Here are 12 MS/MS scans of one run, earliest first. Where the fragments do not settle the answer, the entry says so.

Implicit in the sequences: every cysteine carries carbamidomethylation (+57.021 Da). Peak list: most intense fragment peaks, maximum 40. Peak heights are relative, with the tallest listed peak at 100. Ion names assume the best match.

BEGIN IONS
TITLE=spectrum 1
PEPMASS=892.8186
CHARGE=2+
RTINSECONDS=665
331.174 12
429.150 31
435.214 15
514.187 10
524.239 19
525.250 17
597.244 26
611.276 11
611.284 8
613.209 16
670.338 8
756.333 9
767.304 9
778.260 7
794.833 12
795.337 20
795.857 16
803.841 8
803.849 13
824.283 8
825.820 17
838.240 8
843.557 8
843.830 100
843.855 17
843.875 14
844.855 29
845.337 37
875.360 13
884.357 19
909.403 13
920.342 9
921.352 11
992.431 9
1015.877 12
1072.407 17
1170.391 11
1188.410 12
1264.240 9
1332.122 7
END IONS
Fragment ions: 429.150 y3, 597.244 y5, 778.260 y6, 824.283 y14^2, 524.239 b5, 611.276 b6, 920.342 b8, 1188.410 b10, 331.174 y3-H3PO4, 767.304 y7-H3PO4, 909.403 b9-H3PO4, 1170.391 b10-H2O, 843.830 precursor-H3PO4^2
Proposed peptides:
  HEVSAST(ph)QST(ph)PASS(ph)R - less likely
  HEVSAST(ph)QST(ph)PAS(ph)SR - less likely
  HEVSAS(ph)TQST(ph)PASS(ph)R - less likely
  HEVSAS(ph)TQST(ph)PAS(ph)SR - less likely
The peaks do not settle the modification site.

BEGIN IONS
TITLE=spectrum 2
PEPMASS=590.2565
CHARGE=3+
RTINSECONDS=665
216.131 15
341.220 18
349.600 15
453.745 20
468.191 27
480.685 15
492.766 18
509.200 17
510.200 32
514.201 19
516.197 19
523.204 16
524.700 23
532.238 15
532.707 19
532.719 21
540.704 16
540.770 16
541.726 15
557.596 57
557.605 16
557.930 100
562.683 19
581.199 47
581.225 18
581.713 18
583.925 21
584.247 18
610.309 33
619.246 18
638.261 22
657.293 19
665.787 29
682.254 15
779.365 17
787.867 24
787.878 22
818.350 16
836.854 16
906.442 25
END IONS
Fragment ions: nothing assigned
Proposed peptides: no reliable match

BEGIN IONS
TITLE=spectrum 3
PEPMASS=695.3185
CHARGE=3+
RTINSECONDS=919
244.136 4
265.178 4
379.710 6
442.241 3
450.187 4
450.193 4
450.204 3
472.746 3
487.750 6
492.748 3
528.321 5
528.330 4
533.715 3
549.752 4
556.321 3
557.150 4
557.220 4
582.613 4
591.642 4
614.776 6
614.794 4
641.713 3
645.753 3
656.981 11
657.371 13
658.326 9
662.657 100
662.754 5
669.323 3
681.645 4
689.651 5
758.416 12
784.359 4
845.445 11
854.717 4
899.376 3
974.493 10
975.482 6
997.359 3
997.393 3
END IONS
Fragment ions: nothing assigned
Proposed peptides: unassigned

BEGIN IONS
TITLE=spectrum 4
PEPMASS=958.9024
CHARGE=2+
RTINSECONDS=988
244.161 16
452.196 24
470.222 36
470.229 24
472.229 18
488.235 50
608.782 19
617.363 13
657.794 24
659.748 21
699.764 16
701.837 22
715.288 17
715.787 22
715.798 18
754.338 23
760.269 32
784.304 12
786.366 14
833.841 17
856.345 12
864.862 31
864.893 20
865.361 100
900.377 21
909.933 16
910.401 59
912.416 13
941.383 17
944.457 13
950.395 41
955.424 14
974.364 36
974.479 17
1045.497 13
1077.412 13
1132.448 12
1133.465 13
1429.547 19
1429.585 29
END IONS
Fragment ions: 974.364 y8, 1132.448 y10, 1429.585 y13, 715.288 y13^2, 864.862 y16^2, 488.235 b5, 856.345 y16-NH3^2, 470.222 b5-H2O, 950.395 precursor-NH3^2, 715.787 y13^2 iso1
Proposed peptides:
  TSPTTPEASATNS(ph)PCTSK - less likely
  TSPTTPEASATNSPCTS(ph)K - less likely
The peaks do not settle the modification site.

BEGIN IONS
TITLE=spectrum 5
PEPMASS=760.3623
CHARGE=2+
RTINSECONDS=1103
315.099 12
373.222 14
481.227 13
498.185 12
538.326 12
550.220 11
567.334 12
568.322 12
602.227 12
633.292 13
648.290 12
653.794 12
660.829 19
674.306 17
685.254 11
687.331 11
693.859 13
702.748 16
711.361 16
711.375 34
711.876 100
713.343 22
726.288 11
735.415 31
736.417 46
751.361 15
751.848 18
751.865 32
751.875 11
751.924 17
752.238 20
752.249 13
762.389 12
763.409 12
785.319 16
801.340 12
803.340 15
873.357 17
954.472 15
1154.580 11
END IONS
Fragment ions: 373.222 y3, 567.334 y5, 735.415 y7, 785.319 b7, 687.331 b7-H3PO4, 711.375 precursor-H3PO4^2, 751.361 precursor-H2O^2, 751.848 precursor-NH3^2
Proposed peptides:
  KASESTT(ph)PAPPTPR - less likely
  KASES(ph)TTPAPPTPR - less likely
  KAS(ph)ESTTPAPPTPR - less likely
The peaks do not settle the modification site.

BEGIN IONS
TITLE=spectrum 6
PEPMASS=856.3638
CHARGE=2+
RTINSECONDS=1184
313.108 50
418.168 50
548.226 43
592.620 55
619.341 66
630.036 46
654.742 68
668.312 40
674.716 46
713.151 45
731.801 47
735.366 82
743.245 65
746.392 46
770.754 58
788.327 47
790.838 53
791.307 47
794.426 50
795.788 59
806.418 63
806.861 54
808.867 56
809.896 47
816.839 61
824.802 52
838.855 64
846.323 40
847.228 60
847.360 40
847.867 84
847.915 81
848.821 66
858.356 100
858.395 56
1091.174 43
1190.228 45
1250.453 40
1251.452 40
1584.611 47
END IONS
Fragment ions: 791.307 y7, 1250.453 y12, 735.366 b7, 847.360 precursor-H2O^2, 847.867 precursor-NH3^2, 1251.452 y12 iso1
Proposed peptides:
  KFSVSGEGEGDATY(ph)GK - about even

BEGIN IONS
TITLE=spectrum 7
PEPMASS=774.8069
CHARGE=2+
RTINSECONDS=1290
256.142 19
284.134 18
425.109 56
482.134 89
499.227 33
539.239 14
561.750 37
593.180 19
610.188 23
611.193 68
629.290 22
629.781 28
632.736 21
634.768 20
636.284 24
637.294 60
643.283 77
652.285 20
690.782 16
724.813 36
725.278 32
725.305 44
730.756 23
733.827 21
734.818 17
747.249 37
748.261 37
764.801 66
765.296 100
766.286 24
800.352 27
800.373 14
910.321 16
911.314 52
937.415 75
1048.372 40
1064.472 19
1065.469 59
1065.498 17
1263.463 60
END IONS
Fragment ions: nothing assigned
Proposed peptides: none found

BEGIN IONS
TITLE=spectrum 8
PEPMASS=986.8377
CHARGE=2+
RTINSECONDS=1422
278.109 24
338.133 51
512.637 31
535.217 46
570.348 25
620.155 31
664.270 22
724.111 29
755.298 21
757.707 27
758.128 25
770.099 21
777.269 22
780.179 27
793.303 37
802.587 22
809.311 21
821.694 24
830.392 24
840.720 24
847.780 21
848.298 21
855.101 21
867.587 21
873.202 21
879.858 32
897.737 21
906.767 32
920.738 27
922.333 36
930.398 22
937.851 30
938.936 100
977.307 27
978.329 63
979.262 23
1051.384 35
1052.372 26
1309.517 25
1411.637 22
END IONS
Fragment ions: 338.133 y3, 278.109 b2, 535.217 b5, 664.270 b6, 793.303 b7, 922.333 b8, 1051.384 b9, 937.851 precursor-H3PO4^2, 978.329 precursor-NH3^2
Proposed peptides:
  NYAGEEEEEGS(ph)GSSEGFD - about even
  NYAGEEEEEGSGS(ph)SEGFD - less likely
  NYAGEEEEEGSGSS(ph)EGFD - less likely
The peaks do not settle the modification site.
Species: Homo sapiens

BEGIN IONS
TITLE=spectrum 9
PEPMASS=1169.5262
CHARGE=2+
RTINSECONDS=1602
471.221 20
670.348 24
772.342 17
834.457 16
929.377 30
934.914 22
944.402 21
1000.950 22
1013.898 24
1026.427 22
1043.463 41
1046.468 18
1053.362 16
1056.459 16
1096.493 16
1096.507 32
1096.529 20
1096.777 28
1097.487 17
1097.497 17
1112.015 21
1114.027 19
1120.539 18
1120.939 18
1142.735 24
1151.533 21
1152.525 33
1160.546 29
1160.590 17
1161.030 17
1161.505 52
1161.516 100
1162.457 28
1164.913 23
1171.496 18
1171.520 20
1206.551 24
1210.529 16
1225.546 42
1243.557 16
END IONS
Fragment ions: 1096.493 y10, 471.221 b4, 944.402 b9, 1043.463 b10, 1206.551 y11-H2O, 1026.427 b10-NH3, 1097.487 b11-NH3, 1225.546 b12-NH3, 1120.539 precursor-H3PO4^2, 1161.030 precursor-NH3^2
Proposed peptides:
  QVENGGTEEVAQPS(ph)PTASLESK - less likely
  QVENGGTEEVAQPSPTASLES(ph)K - less likely
  QVENGGTEEVAQPSPTAS(ph)LESK - less likely
  QVENGGTEEVAQPSPT(ph)ASLESK - less likely
The peaks do not settle the modification site.

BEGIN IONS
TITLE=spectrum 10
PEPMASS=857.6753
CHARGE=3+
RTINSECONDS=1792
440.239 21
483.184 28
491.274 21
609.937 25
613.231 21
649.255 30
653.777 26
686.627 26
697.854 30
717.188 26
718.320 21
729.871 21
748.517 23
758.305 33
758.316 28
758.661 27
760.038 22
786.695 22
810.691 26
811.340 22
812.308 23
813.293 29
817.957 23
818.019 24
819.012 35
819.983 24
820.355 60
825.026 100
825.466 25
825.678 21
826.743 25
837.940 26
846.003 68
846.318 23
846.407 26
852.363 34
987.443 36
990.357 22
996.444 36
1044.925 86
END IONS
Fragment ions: 1044.925 y17^2, 819.983 y20^3, 483.184 b4, 649.255 b6-H3PO4, 825.026 precursor-H3PO4^3
Proposed peptides:
  LSTT(ph)PS(ph)PTSS(ph)LHEDGVEDFRR - less likely
  LS(ph)TTPS(ph)PTSS(ph)LHEDGVEDFRR - less likely
  LSTT(ph)PS(ph)PTS(ph)SLHEDGVEDFRR - less likely
  LS(ph)TTPS(ph)PTS(ph)SLHEDGVEDFRR - less likely
The peaks do not settle the modification site.

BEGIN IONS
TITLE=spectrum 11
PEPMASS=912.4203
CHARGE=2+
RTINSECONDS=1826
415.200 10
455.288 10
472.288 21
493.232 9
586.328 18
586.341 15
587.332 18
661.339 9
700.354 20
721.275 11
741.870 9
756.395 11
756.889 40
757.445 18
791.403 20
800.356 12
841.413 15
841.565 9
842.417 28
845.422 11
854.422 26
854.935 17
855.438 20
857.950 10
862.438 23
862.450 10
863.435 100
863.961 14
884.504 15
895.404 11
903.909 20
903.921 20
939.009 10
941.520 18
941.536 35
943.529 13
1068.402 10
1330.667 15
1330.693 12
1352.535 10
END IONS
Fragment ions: 472.288 y4, 586.328 y5, 884.504 y8, 941.520 y9, 1330.667 y12, 1068.402 b9, 1352.535 b12, 700.354 y13-H3PO4^2, 493.232 b5-H3PO4, 863.435 precursor-H3PO4^2, 903.909 precursor-NH3^2
Proposed peptides:
  PQTS(ph)PEYGQGINPISR - highly likely
Calculated monoisotopic mass: 1822.8251 Da
Precursor mass error: +0.5 ppm
Matched intensity: 35%
Backbone bonds with an ion: 6 of 15
Species: Homo sapiens
Order not shown by the fragments: P1-S4, P5-Y7, G10-I11, P13-R16

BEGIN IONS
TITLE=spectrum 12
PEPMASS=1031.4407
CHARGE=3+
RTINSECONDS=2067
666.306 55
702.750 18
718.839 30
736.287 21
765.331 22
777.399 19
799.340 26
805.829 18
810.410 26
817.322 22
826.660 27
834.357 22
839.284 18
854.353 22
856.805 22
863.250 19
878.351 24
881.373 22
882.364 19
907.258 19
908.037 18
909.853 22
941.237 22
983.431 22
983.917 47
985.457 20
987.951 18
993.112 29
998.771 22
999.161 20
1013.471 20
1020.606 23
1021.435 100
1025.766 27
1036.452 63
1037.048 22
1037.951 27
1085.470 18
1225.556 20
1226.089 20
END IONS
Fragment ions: nothing assigned
Proposed peptides: unassigned

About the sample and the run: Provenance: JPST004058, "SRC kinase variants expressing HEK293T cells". The specimen is from Homo sapiens. Conditions of this sample: strain: HEK293T; material: cell lysate; extract: TiO2 phosphopeptide enrichment. Protease: trypsin.